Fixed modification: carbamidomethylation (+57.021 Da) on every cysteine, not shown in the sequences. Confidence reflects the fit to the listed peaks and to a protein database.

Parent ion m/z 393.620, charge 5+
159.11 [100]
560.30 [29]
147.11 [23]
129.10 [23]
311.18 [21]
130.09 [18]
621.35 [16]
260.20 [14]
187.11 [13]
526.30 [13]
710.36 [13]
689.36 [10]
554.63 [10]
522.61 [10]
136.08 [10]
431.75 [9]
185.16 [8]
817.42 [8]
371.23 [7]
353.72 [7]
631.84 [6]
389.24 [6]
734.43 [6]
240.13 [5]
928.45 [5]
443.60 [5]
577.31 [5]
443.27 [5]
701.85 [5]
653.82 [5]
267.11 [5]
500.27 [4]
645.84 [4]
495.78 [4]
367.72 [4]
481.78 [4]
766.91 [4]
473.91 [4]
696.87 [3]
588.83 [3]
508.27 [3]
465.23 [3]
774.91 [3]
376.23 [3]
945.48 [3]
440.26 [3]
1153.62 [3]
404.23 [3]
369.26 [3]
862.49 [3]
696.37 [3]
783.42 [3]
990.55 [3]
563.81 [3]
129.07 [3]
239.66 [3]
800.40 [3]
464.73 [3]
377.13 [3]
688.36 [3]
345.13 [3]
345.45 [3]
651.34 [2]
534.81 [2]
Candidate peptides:
#1 VSVLVRHDLQQYHEIK, firm
Modified residues: none
Elemental formula: C88H142N26O25
Bond coverage: 10 of 15
Protein: Disks large homolog 5 (LOC113497825, A0A7E5VZ57)
Position in protein: 1480-1495
Neutral mass: 1963.064 Da
What each peak is:
m/z 129.10: y1-H2O
m/z 130.09: y1-NH3
m/z 136.08: immonium Y
m/z 147.11: y1
m/z 159.11: a2
m/z 187.11: b2
m/z 260.20: y2
m/z 267.11: internal HE
m/z 369.26: internal LVR
m/z 371.23: y3-H2O
m/z 389.24: y3
m/z 508.27: internal VRHD
m/z 522.61: y12+++
m/z 526.30: y4
m/z 560.30: y13+++
m/z 689.36: y5
m/z 800.40: y6-NH3
m/z 817.42: y6
m/z 928.45: y7-NH3
m/z 945.48: y7

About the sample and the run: Sampled organism(s): Trichoplusia ni. Conditions of this sample: strain: High Five cells; material: purified recombinant human UBR4/KCMF1/CALM1 complex with copurified insect proteins; extract: HisTrap affinity and size-exclusion purification. Digest: trypsin. Fragmentation was carried out by HCD, with Orbitrap Exploris 480 as the instrument.